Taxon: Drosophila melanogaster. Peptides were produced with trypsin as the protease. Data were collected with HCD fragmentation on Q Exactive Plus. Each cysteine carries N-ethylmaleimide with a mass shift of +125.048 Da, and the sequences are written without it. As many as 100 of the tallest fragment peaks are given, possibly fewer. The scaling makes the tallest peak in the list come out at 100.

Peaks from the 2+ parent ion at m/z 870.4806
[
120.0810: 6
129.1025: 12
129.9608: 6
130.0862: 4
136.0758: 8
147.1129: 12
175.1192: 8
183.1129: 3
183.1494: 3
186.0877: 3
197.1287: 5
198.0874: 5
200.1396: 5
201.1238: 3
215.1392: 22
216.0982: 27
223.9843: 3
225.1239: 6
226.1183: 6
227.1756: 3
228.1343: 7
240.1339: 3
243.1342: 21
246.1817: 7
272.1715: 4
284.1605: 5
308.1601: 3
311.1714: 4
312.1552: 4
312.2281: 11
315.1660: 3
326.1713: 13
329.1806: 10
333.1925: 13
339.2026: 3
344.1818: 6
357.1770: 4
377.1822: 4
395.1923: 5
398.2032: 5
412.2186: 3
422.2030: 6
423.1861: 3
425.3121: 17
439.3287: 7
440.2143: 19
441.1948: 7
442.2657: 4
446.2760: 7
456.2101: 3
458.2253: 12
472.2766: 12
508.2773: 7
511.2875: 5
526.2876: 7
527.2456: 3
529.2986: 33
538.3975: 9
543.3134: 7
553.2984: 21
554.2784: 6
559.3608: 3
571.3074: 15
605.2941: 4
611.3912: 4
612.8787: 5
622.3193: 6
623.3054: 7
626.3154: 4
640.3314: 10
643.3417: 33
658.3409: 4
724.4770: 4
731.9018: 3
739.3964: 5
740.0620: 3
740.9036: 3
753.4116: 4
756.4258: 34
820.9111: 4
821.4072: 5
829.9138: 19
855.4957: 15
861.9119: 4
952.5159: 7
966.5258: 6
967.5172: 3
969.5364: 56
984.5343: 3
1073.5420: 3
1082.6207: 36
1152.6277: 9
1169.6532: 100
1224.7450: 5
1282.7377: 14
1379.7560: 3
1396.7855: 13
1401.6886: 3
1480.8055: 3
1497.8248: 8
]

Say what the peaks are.
147.1129 is y1 | 246.1817 is y2 | 472.2766 is y4 | 529.2986 is y5 | 643.3417 is y6 | 756.4258 is y7 | 855.4957 is y8 | 969.5364 is y9 | 1082.6207 is y10 | 1169.6532 is y11 | 1282.7377 is y12 | 1396.7855 is y13 | 1497.8248 is y14 | 243.1342 is b2 | 344.1818 is b3 | 458.2253 is b4 | 571.3074 is b5 | 658.3409 is b6 | 984.5343 is b9 | 129.1025 is y1-H2O | 130.0862 is y1-NH3 | 511.2875 is y5-H2O | 626.3154 is y6-NH3 | 739.3964 is y7-NH3 | 952.5159 is y9-NH3 | 1152.6277 is y11-NH3 | 1379.7560 is y13-NH3 | 1480.8055 is y14-NH3 | 740.9036 is y14-NH3²⁺ | 225.1239 is b2-H2O | 326.1713 is b3-H2O | 440.2143 is b4-H2O | 441.1948 is b4-NH3 | 553.2984 is b5-H2O | 554.2784 is b5-NH3 | 640.3314 is b6-H2O | 753.4116 is b7-H2O | 966.5258 is b9-H2O | 967.5172 is b9-NH3 | 215.1392 is a2 | 543.3134 is a5 | 183.1129 is int(LS-H2O) | 198.0874 is int(TN-H2O) | 200.1396 is int(NL-CO) | 201.1238 is int(LS) | 216.0982 is int(TN) | 228.1343 is int(NL) | 311.1714 is int(LTN-H2O) | 315.1660 is int(NLS) | 329.1806 is int(LTN) | 442.2657 is int(LTNL)

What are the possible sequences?
ELTNLSINVLNGPEVK
Conf.: 99%